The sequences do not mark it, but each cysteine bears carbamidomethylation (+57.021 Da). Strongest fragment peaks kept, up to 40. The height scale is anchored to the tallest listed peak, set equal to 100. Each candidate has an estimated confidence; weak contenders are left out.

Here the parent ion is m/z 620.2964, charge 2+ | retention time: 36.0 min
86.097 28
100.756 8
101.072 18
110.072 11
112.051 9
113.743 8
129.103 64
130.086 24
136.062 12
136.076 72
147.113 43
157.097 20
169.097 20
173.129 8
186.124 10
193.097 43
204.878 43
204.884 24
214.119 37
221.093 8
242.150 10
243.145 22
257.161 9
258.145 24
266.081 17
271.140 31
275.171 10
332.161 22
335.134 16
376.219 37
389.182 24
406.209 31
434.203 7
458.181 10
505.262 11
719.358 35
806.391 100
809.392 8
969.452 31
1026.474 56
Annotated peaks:
101.072,Imm-Q
129.103,y1-H2O
130.086,y1-NH3
136.076,Imm-Y
147.113,y1
157.097,internal GV
186.124,a3
193.097,internal GY-CO
214.119,b3
221.093,internal GY
243.145,a4
257.161,y2-H2O
258.145,y2-NH3
271.140,b4
275.171,y2
376.219,y3
406.209,a5
434.203,b5
505.262,y4
719.358,y6
806.391,y7
969.452,y8
1026.474,y9
Call: GGVGYSVDETQK (75%); or something unlisted (25%)
Observed mass: 1238.578 Da

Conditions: For digestion, trypsin was used. Instrument of acquisition: Q Exactive.